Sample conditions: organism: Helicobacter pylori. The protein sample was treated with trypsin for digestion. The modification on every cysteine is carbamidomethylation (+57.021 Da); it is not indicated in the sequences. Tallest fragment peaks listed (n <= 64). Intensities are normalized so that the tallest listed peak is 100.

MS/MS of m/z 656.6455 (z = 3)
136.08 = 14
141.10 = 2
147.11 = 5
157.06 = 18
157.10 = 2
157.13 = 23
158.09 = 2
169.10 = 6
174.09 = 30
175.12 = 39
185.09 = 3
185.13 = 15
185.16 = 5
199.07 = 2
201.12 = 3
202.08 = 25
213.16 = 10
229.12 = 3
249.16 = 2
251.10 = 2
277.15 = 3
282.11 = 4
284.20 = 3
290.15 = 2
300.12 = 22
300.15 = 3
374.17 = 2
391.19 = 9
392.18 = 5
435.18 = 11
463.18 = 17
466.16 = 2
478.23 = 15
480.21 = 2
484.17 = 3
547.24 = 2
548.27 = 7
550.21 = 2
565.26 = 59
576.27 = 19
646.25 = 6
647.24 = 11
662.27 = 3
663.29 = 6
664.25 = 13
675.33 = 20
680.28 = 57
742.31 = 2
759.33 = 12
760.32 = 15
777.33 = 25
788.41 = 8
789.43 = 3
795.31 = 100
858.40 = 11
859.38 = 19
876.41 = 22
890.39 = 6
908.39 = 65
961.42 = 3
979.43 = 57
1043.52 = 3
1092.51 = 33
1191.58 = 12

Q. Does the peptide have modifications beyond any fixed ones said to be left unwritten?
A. None to report.

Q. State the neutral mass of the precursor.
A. 1966.915 Da; that is (m/z − 1.00728) times 3.

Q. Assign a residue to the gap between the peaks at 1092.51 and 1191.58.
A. Observed 99.07, residue mass 99.07, matched to valine (V).

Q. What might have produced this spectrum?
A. NSPSDYIVLAIDDSSTDR - very high, 99%

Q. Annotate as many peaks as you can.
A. Y immonium (136.08), internal-SP-CO (157.10), internal-LA-CO (157.13), y1-NH3 (158.09), a2 (174.09), y1 (175.12), internal-SP (185.09), internal-LA (185.13), internal-IV-CO (185.16), internal-ID-CO (201.12), b2 (202.08), internal-IV (213.16), internal-ID (229.12), internal-YI-CO (249.16), internal-YI (277.15), b3-NH3 (282.11), internal-VLA (284.20), y2 (290.15), internal-PSD (300.12), internal-AID (300.15), y3-NH3 (374.17), y3 (391.19), internal-DYI (392.18), internal-PSDY (463.18), y4 (478.23), b5-NH3 (484.17), y5-H2O (547.24), y5 (565.26), internal-PSDYI (576.27), b6-H2O (646.25), y6-H2O (662.27), b6 (664.25), internal-PSDYIV (675.33), y6 (680.28), b7-H2O (759.33), b7-NH3 (760.32), b7 (777.33), y7 (795.31), b8-H2O (858.40), b8-NH3 (859.38), b8 (876.41), y8-H2O (890.39), y8 (908.39), y9-H2O (961.42), y9 (979.43), y10 (1092.51), y11 (1191.58)

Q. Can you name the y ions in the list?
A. y1, y2, y3, y4, y5, y6, y7, y8, y9, y10 and y11.

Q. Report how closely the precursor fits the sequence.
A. Theoretical m/z 656.6446; mass error +1.4 ppm.